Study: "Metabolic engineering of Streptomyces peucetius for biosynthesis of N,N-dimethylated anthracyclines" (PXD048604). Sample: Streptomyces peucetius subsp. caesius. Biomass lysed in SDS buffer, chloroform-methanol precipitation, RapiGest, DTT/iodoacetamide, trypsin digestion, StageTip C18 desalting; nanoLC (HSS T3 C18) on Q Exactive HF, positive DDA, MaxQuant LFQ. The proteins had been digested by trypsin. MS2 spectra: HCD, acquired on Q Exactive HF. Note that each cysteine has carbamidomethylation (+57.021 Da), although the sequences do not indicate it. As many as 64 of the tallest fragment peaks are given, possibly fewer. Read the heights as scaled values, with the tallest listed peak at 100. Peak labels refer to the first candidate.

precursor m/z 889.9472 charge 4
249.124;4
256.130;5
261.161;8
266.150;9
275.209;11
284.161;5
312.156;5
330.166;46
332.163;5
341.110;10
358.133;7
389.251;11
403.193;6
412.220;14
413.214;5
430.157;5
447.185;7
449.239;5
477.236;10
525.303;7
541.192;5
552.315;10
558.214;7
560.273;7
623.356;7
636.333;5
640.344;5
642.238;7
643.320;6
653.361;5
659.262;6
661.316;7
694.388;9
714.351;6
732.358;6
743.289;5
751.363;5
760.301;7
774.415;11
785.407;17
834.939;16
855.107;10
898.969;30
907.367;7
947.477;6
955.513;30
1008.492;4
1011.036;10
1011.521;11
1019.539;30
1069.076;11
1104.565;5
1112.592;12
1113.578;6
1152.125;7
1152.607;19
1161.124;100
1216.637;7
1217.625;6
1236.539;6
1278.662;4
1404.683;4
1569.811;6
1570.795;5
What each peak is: y2 275.21, y3 389.25, y4 552.32, y5 623.36, y6 694.39, y13 1569.81, y13++ 785.41, y14++ 834.94, y15++ 898.97, y16++ 955.51, y17++ 1019.54, y18++ 1069.08, y19++ 1112.59, y20++ 1161.12, y20+++ 774.42, y22+++ 855.11, b3 330.17, b4 477.24, b11 1236.54, y17-NH3++ 1011.04, y20-H2O++ 1152.13, y20-NH3++ 1152.61, y21-NH3++ 1216.64, b3-H2O 312.16, b5-H2O 560.27, b6-H2O 661.32, b7-H2O 732.36, a4 449.24, internal FT 249.12, internal IF 261.16, internal PSV-H2O 266.15, internal PSV 284.16, internal DNQ 358.13, internal QPSV 412.22, internal AEDN 430.16, internal PSVQI 525.30, internal PSVQIQ 653.36
Rank 1: SEIFTTAEDNQPSVQIQVYQGEREIAAYNKK
How sure: almost certain, 99%
Molecular formula: C155H242N42O54 | Calculated mass: 3555.7482 Da | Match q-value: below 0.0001 | Protein: Chaperone protein DnaK (dnaK, A0ABY6IGM5) | Residues: 399-429 | Protein's organism: Streptomyces peucetius | Observed mass: 3555.760 Da | Residues the ladder does not order: S1-I3, T5-D9, N10-Q11, Y19-I25